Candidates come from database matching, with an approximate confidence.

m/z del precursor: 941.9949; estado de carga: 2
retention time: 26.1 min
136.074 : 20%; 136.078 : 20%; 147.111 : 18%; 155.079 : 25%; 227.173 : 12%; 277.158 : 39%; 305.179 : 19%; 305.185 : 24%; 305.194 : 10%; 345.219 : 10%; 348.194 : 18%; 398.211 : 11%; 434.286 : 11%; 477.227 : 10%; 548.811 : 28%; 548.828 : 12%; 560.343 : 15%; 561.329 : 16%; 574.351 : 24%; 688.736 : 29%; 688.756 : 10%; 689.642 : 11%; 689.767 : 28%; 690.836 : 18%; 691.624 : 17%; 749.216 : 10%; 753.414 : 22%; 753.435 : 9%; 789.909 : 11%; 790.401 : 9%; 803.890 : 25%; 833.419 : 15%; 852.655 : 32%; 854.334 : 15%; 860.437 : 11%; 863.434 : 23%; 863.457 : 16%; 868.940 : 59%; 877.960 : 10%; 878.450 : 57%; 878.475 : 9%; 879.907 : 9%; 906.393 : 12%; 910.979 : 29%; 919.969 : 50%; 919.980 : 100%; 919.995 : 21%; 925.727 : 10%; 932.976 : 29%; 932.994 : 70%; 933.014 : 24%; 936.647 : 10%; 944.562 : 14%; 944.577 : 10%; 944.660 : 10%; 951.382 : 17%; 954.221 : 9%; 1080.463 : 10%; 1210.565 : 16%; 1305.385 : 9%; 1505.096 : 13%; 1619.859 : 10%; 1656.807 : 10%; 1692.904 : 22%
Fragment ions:
  147.111 y1 +K
  305.179 y3 +SA
  477.227 y5 +GD
  1210.565 y12
  690.836 y14++ +AV
  1656.807 y16 +IY
  227.173 b2 +LL
  574.351 b5 +IYA
  1080.463 y11-NH3
  932.994 prec-H2O++
  136.078 Imm-Y
Interpretation: LLIYAVLPTGDVIGDSAK with a calcium ion in place of two protons (+37.947 Da) (unlocalised) (prob. 40%)

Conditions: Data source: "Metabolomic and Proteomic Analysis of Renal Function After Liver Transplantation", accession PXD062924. Sampled organism(s): Homo sapiens. Recorded for this sample: run type: pooled QC; method: iterative MS/MS, 8 µl injection, HSA/immunoglobulin depleted. Peptides were produced with trypsin as the protease. Note that fragmentation was by CID.